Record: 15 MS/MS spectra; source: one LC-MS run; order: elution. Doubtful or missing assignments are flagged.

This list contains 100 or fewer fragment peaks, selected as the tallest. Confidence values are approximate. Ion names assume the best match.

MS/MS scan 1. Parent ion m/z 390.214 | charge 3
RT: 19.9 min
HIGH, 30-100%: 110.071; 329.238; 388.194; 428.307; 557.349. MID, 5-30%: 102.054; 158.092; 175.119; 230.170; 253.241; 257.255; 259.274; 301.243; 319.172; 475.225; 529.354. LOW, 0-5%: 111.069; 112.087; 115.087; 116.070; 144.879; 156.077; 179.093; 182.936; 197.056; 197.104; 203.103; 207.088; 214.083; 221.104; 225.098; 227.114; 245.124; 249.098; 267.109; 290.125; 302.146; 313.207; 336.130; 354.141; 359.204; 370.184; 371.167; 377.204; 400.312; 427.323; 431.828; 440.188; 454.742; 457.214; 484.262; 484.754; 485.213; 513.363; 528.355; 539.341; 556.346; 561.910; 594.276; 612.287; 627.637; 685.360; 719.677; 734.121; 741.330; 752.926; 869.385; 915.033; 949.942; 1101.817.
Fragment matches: imm E (102.054) | imm H (110.071) | imm R-NH3 (112.087) | y1-NH3 (158.092) | y1 (175.119) | HS-CO internal (197.104) | HS-H2O internal (207.088) | SS[Dehydrated]G internal (214.083) | HS internal (225.098) | intact tag (230.170) | y2-NH3 (245.124) | EH-H2O internal (249.098) | EH internal (267.109) | a1 (301.243) | y3-NH3 (302.146) | y3 (319.172) | b1 (329.238) | EHS-H2O internal (336.130) | EHS internal (354.141) | y4-H2O (370.184) | y7^2 (371.167) | y4 (388.194) | a2 (400.312) | b2 (428.307) | y5-H2O (457.214) | y5 (475.225) | a3 (529.354) | b3-H2O (539.341) | b3 (557.349) | y6-H2O (594.276) | y6 (612.287) | y7 (741.330)
Peptide matches:
  [TMT6plex]-VVEHSS[Dehydrated]GSR | fairly high
Molecular formula: C46[13C]4H82N15[15N]O16 | Stretches of unproven order: G7-S8

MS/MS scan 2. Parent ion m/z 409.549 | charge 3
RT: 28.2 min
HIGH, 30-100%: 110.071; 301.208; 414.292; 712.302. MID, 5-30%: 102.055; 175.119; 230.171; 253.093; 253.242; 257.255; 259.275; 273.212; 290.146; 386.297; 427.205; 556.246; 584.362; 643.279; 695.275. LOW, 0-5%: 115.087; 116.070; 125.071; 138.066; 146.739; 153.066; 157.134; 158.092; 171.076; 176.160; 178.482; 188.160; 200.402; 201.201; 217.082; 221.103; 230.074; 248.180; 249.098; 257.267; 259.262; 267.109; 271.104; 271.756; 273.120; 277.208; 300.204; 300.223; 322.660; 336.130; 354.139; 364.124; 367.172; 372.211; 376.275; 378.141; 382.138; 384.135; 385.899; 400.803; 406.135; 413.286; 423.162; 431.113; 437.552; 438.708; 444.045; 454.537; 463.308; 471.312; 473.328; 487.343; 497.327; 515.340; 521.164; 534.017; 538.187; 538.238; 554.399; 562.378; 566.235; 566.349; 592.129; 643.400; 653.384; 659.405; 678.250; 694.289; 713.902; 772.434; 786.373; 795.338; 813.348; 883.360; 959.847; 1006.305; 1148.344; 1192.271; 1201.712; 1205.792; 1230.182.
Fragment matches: imm E (102.055) | imm H (110.071) | TS[Dehydrated]-H2O internal (153.066) | y1-NH3 (158.092) | TS[Dehydrated] internal (171.076) | y1 (175.119) | SE internal (217.082) | intact tag (230.171) | EH-H2O internal (249.098) | HD internal (253.093) | EH internal (267.109) | y2-NH3 (273.120) | a1 (273.212) | y2 (290.146) | b1 (301.208) | SEH-H2O internal (336.130) | SEH internal (354.139) | EHD-H2O internal (364.124) | EHD internal (382.138) | a2 (386.297) | b2 (414.292) | S[Dehydrated]SEH internal (423.162) | y3 (427.205) | a3 (487.343) | b3-H2O (497.327) | b3 (515.340) | y4-H2O (538.238) | y4 (556.246) | b4-H2O (566.349) | b4 (584.362) | y5 (643.279) | b5-H2O (653.384) | y6-H2O (694.289) | y6-NH3 (695.275) | y6 (712.302) | y7-H2O (795.338) | y7 (813.348)
Peptide matches:
  [TMT6plex]-ALTS[Dehydrated]SEHDR | fairly high
Molecular formula: C48[13C]4H84N15[15N]O18 | Stretches of unproven order: none

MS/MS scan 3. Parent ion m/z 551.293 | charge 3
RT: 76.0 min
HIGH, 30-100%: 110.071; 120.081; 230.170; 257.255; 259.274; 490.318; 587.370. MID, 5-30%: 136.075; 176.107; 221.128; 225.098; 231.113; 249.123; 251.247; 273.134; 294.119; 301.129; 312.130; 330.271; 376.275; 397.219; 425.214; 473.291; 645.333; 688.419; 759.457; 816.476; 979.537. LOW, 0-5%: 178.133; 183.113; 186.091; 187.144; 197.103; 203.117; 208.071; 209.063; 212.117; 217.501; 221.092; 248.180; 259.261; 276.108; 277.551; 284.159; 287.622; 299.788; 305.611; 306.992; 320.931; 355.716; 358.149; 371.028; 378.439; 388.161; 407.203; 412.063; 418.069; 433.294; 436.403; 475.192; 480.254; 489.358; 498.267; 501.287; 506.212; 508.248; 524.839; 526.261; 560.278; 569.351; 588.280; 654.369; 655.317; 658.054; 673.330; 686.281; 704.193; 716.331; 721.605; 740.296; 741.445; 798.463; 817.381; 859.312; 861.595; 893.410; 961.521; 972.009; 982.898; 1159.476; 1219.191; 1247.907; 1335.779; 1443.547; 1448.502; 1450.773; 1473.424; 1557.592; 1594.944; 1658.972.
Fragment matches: imm H (110.071) | imm F (120.081) | imm Y (136.075) | SH-CO internal (197.103) | YG internal (221.092) | a2 (221.128) | SH internal (225.098) | intact tag (230.170) | b2-H2O (231.113) | b2 (249.123) | HY-CO internal (273.134) | SSH-H2O internal (294.119) | HY internal (301.129) | SSH internal (312.130) | HYG internal (358.149) | y1 (376.275) | SHY internal (388.161) | LSSH internal (425.214) | y2-NH3 (473.291) | SSHY internal (475.192) | y2 (490.318) | y3 (587.370) | a6 (645.333) | b6-H2O (655.317) | b6 (673.330) | y4 (688.419) | y5-H2O (741.445) | y5 (759.457) | y6-H2O (798.463) | y6 (816.476) | b8 (893.410) | y7-H2O (961.521) | y7 (979.537)
Peptide matches:
  FTLSSHYGATPNK[TMT6plex] | high
Molecular formula: C72[13C]4H115N18[15N]O22 | Stretches of unproven order: F1-T2, L3-H6

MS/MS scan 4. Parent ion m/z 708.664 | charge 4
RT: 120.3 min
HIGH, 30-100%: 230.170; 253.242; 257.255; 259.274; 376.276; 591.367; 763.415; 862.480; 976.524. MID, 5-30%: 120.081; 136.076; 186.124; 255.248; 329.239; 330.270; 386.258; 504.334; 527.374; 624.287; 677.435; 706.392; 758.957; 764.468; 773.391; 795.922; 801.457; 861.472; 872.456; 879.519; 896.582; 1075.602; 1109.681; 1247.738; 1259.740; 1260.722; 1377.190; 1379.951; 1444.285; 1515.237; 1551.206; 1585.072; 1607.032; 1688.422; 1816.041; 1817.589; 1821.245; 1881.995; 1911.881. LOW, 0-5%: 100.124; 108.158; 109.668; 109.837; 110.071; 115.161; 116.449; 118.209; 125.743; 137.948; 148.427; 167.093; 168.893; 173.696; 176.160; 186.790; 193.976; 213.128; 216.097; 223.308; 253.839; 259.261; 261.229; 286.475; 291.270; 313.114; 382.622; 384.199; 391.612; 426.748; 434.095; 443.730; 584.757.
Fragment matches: imm F (120.081) | intact tag (230.170) | b1 (329.239) | y1 (376.276) | y2 (504.334) | y3 (591.367) | y4 (706.392) | y5 (763.415) | b5 (861.472) | y6 (862.480) | y7 (976.524) | y8 (1075.602)
Peptide matches:
  [TMT6plex]-VFNRN[Deamidated]SK[TMT6plex]PIIQVNVGDSQK[TMT6plex] | medium
  [TMT6plex]-VFN[Deamidated]RNSK[TMT6plex]PIIQVNVGDSQK[TMT6plex] | very low

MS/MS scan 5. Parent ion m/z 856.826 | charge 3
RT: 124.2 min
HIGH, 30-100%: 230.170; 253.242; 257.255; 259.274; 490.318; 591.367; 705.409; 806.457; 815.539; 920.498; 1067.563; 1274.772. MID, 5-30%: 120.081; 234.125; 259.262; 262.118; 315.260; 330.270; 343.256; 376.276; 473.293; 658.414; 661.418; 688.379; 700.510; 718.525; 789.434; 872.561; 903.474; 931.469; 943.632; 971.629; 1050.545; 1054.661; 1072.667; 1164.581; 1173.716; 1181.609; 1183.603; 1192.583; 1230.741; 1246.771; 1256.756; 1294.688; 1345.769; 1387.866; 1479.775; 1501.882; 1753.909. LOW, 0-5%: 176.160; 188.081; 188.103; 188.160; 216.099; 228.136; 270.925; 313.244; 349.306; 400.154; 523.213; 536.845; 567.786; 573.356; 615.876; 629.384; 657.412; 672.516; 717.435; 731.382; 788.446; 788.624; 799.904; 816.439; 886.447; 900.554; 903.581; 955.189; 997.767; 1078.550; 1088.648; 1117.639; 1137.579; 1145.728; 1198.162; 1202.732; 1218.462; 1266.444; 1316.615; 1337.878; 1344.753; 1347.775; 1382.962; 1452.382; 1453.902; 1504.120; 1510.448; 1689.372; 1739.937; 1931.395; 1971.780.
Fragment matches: imm F (120.081) | NT-CO internal (188.103) | NT internal (216.099) | IN internal (228.136) | intact tag (230.170) | NF-CO internal (234.125) | NF internal (262.118) | a1 (315.260) | b1 (343.256) | y1 (376.276) | y2-NH3 (473.293) | y2 (490.318) | b6^2 (536.845) | y3-H2O (573.356) | y3 (591.367) | K[TMT6plex]N[Deamidated]GV internal (629.384) | a2 (672.516) | y4-NH3 (688.379) | b2 (700.510) | y4 (705.409) | y5-H2O (788.446) | y5-NH3 (789.434) | y5 (806.457) | b3 (815.539) | b4 (872.561) | y6-NH3 (903.474) | y6 (920.498) | a5 (943.632) | b5 (971.629) | y7-NH3 (1050.545) | b6-H2O (1054.661) | y7 (1067.563) | b6 (1072.667) | a7 (1145.728) | y8-NH3 (1164.581) | b7 (1173.716) | y8 (1181.609) | a8 (1246.771) | b8-H2O (1256.756) | b8 (1274.772) | y9 (1294.688) | b9 (1387.866) | y11-NH3 (1479.775) | y14 (1753.909)
Peptide matches:
  [TMT6plex]-IK[TMT6plex]N[Deamidated]GVTTTINFNTNTNK[TMT6plex] | high
Molecular formula: C104[13C]12H193N26[15N]3O35 | Stretches of unproven order: none

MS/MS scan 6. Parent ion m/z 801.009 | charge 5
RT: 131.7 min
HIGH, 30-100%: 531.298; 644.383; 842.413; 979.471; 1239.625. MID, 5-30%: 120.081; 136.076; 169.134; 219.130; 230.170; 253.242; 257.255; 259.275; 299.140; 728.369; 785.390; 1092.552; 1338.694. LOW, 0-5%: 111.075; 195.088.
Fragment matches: imm F (120.081) | imm Y (136.076) | HG internal (195.088) | intact tag (230.170) | b3 (531.298) | b4 (644.383) | y8 (728.369) | y9 (785.390) | y10 (842.413) | y11 (979.471) | y12 (1092.552) | y13 (1239.625) | y14 (1338.694)
Peptide matches:
  [TMT6plex]-VSDLHSIYYEESGNK[TMT6plex]N[Deamidated]GNPVVFIHGGPGGGTSPR | medium
  [TMT6plex]-VSDLHSIYYEESGN[Deamidated]K[TMT6plex]NGNPVVFIHGGPGGGTSPR | very low
  [TMT6plex]-VSDLHSIYYEESGNK[TMT6plex]NGN[Deamidated]PVVFIHGGPGGGTSPR | very low

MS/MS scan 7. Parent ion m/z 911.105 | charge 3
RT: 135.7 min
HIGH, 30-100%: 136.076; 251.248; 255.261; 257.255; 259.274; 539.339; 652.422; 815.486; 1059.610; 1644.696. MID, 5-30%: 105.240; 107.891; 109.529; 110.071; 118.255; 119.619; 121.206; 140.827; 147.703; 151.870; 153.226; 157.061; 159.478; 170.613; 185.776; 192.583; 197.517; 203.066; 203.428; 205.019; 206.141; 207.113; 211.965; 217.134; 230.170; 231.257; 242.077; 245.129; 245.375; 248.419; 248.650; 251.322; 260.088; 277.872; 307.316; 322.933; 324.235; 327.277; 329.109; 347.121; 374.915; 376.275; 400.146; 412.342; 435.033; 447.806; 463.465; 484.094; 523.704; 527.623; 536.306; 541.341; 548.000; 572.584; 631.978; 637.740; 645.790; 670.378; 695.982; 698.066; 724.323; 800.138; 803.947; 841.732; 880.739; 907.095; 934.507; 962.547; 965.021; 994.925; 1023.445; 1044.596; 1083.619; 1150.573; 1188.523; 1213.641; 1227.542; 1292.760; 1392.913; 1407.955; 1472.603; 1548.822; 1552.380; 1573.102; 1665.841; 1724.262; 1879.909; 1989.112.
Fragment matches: imm Y (136.076) | b2 (203.066) | intact tag (230.170) | b3-H2O (242.077) | b3 (260.088) | b4-H2O (329.109) | b4 (347.121) | y1 (376.275) | b5-H2O (400.146) | y2 (539.339) | y3 (652.422) | y4 (815.486) | y5 (962.547) | y6 (1059.610) | y10 (1548.822)
Peptide matches:
  SDGSAYNSMNRPTYQPFYLYK[TMT6plex] | high
Molecular formula: C121[13C]4H180N29[15N]O37S | Stretches of unproven order: S1-D2, A5-R11, P12-Q15

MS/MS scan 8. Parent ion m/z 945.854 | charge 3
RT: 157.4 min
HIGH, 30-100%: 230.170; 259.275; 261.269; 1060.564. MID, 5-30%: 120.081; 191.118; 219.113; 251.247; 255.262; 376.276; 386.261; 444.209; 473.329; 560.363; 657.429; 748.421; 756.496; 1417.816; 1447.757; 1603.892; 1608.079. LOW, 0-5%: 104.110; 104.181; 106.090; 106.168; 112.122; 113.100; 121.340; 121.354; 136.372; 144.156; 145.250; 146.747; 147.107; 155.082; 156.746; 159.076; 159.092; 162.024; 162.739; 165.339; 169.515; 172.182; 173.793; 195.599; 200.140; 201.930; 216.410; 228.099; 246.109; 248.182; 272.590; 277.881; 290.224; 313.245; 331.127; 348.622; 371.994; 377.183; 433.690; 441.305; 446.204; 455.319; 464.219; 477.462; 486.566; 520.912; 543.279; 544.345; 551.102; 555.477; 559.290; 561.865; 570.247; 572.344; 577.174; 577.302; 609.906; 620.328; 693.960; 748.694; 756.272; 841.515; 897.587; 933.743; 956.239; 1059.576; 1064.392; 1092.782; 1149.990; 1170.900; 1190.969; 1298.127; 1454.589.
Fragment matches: imm F (120.081) | imm W (159.092) | a2 (191.118) | b2 (219.113) | TGS-H2O internal (228.099) | intact tag (230.170) | TGS internal (246.109) | DTN internal (331.127) | y1 (376.276) | b4 (377.183) | IDTN internal (444.209) | b5-H2O (446.204) | y2-H2O (455.319) | b5 (464.219) | y2 (473.329) | b6-H2O (559.290) | y3 (560.363) | b6 (577.302) | IWK[TMT6plex] internal (657.429) | y5 (748.421) | VIWK[TMT6plex] internal (756.496) | y8 (1060.564) | y9 (1417.816) | y10 (1603.892)
Peptide matches:
  FATGSIDTNIVIWK[TMT6plex]PSQGMSPK[TMT6plex] | high
Molecular formula: C123[13C]8H209N29[15N]2O36S | Stretches of unproven order: F1-A2, T3-G4, D7-I12, P15-Q17, G18-M19

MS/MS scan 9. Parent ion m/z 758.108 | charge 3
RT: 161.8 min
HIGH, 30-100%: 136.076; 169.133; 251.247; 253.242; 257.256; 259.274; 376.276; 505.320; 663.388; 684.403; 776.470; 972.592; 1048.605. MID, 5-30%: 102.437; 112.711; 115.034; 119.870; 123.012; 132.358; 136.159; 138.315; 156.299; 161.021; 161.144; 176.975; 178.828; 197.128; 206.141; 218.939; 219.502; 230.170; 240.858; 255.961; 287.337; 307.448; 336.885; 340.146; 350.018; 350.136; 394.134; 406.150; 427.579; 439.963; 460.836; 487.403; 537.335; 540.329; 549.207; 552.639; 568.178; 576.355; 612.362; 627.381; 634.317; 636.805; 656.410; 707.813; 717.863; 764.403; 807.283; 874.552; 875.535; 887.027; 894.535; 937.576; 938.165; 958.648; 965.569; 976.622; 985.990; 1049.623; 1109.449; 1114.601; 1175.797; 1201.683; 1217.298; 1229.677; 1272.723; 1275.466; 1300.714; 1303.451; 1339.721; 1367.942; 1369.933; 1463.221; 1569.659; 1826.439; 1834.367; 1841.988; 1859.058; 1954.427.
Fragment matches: imm Y (136.076) | PV-CO internal (169.133) | PV internal (197.128) | intact tag (230.170) | y1 (376.276) | y2 (505.320) | b2 (537.335) | y3 (576.355) | a3 (656.410) | y4 (663.388) | b3 (684.403) | y5 (776.470) | y6 (875.535) | b5 (894.535) | a6 (937.576) | b6 (965.569) | y7 (972.592) | b7-H2O (1048.605) | b8 (1229.677) | a9 (1272.723) | b9 (1300.714)
Peptide matches:
  [TMT6plex]-IH[Carbamidomethyl]FPLATYAPVISAEK[TMT6plex] | medium

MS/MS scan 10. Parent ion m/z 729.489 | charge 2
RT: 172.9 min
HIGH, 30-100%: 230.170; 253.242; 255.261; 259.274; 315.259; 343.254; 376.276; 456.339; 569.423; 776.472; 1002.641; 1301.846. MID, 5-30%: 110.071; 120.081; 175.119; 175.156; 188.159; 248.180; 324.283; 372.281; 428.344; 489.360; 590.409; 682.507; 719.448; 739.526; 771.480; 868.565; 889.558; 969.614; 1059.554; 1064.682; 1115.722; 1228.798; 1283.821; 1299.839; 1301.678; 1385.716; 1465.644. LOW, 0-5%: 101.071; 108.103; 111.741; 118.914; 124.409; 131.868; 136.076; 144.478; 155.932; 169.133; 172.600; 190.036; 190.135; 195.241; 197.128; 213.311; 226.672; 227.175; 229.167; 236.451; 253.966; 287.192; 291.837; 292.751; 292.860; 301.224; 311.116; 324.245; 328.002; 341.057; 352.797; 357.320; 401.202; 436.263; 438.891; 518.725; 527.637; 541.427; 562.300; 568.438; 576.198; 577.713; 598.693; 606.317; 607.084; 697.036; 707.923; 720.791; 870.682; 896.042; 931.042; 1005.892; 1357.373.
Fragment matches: intact tag (230.170) | a1 (315.259) | b1 (343.254) | y1 (376.276) | LGQ[Deamidated]T internal (401.202) | a2 (428.344) | b2 (456.339) | y2 (489.360) | a3 (541.427) | b3 (569.423) | y3 (590.409) | b4 (682.507) | y4 (719.448) | b5 (739.526) | y5 (776.472) | b6 (868.565) | y6 (889.558) | b7 (969.614) | y7 (1002.641) | y8 (1115.722)
Peptide matches:
  [TMT6plex]-LILLGQ[Deamidated]TIK[TMT6plex] | high
Molecular formula: C63[13C]8H126N12[15N]2O17 | Stretches of unproven order: none

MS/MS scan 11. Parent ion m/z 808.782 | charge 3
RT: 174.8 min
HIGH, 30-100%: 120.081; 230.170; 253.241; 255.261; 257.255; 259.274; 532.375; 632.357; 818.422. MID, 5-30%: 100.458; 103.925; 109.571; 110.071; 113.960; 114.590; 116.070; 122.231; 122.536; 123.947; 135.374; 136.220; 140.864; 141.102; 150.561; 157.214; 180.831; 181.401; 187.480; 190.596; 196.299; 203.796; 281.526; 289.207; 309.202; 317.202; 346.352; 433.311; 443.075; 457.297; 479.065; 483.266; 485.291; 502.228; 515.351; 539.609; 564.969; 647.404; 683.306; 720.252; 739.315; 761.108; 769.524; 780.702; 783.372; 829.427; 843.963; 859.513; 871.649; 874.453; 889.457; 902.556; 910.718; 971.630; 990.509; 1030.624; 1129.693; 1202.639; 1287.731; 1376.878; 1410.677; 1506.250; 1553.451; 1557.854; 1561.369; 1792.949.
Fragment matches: imm F (120.081) | intact tag (230.170) | a1 (289.207) | b1 (317.202) | a3 (457.297) | b3 (485.291) | PAFAD internal (502.228) | y2-NH3 (515.351) | y2 (532.375) | b4 (632.357) | y3 (647.404) | b6 (818.422) | b7 (889.457) | y6 (902.556) | b8 (990.509) | y7 (1030.624) | y8 (1129.693) | y15 (1792.949)
Peptide matches:
  [TMT6plex]-SPAFADATFSAVQAALN[Deamidated]K[TMT6plex]R | high
Molecular formula: C103[13C]8H176N26[15N]2O32 | Stretches of unproven order: P2-A3, A5-D6, F9-A11, A14-L16, K18-R19

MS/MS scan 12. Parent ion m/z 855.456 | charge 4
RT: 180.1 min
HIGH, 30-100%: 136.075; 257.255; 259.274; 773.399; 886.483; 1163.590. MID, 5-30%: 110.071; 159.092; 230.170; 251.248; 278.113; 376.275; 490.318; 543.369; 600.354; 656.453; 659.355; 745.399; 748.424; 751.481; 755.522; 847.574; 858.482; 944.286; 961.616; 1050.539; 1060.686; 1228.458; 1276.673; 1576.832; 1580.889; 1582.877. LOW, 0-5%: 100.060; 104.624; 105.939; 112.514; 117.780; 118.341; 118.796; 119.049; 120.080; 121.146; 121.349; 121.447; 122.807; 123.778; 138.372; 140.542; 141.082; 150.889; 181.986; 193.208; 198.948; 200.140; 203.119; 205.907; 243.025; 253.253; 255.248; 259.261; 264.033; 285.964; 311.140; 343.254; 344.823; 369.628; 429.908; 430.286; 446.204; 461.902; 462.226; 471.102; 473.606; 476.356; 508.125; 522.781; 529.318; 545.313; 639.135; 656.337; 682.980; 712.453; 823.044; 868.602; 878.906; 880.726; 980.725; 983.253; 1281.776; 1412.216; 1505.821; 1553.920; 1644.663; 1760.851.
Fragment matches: imm Y (136.075) | imm W (159.092) | intact tag (230.170) | YN internal (278.113) | b1 (343.254) | y1 (376.275) | b2 (430.286) | b3 (545.313) | b5 (659.355) | a6 (745.399) | b6 (773.399) | y3 (847.574) | a7 (858.482) | b7 (886.483) | y5 (1060.686) | b9 (1163.590) | b10 (1276.673) | y10 (1580.889)
Peptide matches:
  [TMT6plex]-ISN[Deamidated]GGNIYNIVYNWGNEGYNVNK[TMT6plex]K[TMT6plex] | high
Molecular formula: C146[13C]12H239N36[15N]3O45 | Stretches of unproven order: Y8-N9, V11-W14, G15-Y19, N20-V21, N22-K23

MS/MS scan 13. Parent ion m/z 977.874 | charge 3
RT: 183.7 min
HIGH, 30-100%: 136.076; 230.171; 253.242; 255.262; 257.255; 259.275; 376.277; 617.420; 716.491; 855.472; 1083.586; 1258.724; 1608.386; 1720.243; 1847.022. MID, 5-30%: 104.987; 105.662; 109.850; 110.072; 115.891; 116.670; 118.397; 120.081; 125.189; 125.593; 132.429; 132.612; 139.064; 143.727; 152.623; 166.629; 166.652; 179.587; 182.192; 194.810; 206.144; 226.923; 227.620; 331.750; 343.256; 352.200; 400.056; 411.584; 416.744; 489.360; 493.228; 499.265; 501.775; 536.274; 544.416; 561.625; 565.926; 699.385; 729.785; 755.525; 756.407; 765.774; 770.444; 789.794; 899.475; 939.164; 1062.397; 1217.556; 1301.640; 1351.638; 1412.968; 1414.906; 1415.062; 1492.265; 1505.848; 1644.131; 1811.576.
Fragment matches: imm H (110.072) | imm F (120.081) | imm Y (136.076) | intact tag (230.171) | b3 (352.200) | y1 (376.277) | y2 (489.360) | b4 (499.265) | y4 (617.420) | b6 (699.385) | y5 (716.491) | b7 (756.407) | b8 (855.472) | b10 (1083.586) | y10 (1258.724)
Peptide matches:
  TLHFVTGVIDYLQVSPSETQVGALK[TMT6plex] | fairly high
Molecular formula: C131[13C]4H216N31[15N]O40 | Stretches of unproven order: T1-H3, V5-T6, I9-D10, Y11-S15, P16-Q20, G22-A23

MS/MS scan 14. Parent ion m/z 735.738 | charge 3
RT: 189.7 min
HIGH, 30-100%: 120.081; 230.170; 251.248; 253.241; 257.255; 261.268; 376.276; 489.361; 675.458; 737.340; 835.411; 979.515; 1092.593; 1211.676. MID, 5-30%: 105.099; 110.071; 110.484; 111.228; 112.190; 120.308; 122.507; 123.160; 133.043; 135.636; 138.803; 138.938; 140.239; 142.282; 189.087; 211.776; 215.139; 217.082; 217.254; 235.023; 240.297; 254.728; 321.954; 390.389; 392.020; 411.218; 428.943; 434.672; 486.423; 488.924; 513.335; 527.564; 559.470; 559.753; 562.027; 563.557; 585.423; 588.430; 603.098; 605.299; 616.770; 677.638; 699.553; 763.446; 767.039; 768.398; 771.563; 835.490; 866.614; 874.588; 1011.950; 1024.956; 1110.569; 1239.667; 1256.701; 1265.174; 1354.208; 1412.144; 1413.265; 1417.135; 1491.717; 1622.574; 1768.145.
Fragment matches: imm F (120.081) | imm C(cam) (133.043) | a2 (189.087) | b2 (217.082) | intact tag (230.170) | y1 (376.276) | y2 (489.361) | y3 (588.430) | y4 (675.458) | y5 (835.490) | b9 (979.515) | b10 (1092.593) | a11 (1211.676) | b11 (1239.667)
Peptide matches:
  SELPGRPLELFMC[Carbamidomethyl]SVLK[TMT6plex] | high
Molecular formula: C96[13C]4H166N23[15N]O27S2 | Stretches of unproven order: S1-E2, L3-E9

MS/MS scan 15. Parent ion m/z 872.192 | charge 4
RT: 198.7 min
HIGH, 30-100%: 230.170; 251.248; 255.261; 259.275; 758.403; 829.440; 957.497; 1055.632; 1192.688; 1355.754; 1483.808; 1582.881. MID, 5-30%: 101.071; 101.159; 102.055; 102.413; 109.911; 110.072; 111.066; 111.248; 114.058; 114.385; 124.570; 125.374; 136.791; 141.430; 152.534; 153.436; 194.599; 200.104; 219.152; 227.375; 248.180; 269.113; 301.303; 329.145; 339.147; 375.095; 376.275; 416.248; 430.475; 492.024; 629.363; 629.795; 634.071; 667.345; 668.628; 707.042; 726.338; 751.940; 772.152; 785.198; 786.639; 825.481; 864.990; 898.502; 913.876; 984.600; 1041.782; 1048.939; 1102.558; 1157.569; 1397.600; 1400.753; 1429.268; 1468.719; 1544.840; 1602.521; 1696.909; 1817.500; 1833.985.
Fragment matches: imm Q (101.071) | imm E (102.055) | imm H (110.072) | AQ internal (200.104) | intact tag (230.170) | EAQ internal (329.145) | b1 (416.248) | b3 (629.363) | b4 (758.403) | b5 (829.440) | b6 (957.497) | y8 (984.600) | y9 (1055.632) | b8 (1157.569) | y10 (1192.688) | y11 (1355.754) | y12 (1483.808) | y13 (1582.881) | y14-NH3 (1696.909)
Peptide matches:
  [TMT6plex]-WVNEAQEAVSSDNIMVQYHALGLLYHIR | fairly high
Molecular formula: C154[13C]4H242N41[15N]O45S | Stretches of unproven order: V2-N3, E7-A8, V9-M15, L21-R28

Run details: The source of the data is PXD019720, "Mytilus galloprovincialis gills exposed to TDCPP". The sample was prepared from Mytilus galloprovincialis. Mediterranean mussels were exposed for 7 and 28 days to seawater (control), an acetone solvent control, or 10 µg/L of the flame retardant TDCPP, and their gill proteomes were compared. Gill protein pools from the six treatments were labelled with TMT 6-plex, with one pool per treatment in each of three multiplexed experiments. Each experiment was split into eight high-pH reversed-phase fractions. Sample details: run type: fraction series; material: gills; mixed conditions: control, solvent control (acetone) and TDCPP 10 µg/L at 7 and 28 days; extract: high pH reversed-phase peptide fraction; fraction: fraction 7. Enzymatic digestion was performed using trypsin. Acquisition was done on LTQ Orbitrap Elite.